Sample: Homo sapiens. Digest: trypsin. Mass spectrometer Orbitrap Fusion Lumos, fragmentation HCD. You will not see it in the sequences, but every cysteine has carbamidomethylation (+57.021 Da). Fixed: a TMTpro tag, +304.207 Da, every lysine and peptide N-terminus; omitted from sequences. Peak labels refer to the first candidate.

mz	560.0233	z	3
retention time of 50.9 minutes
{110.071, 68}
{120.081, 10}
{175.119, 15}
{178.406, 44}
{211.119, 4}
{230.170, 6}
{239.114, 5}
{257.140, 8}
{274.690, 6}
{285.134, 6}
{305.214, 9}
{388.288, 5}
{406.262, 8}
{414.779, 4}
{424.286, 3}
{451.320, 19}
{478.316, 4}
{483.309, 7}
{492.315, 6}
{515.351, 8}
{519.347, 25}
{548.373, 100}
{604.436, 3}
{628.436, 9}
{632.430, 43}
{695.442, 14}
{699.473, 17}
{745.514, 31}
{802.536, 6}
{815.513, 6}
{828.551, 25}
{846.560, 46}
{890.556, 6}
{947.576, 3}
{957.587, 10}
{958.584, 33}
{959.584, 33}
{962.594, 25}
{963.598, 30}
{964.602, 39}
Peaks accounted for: 451.320 (y1) | 548.373 (y2) | 274.690 (y2^2+) | 695.442 (y3) | 406.262 (b1) | 519.347 (b2) | 632.430 (b3) | 745.514 (b4) | 846.560 (b5) | 492.315 (b6^2+) | 828.551 (b5-H2O) | 483.309 (b6-H2O^2+) | 604.436 (a3) | 211.119 (internal TH-CO) | 239.114 (internal TH) | 257.140 (internal HF-CO) | 285.134 (internal HF) | 110.071 (imm. H) | 120.081 (imm. F) | 305.214 (cleaved tag)
Matches:
* TLILTHFPK 99%
Modifications: only the fixed ones | Backbone bonds with an ion: 8 of 8 | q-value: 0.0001 | Order taken from the database: none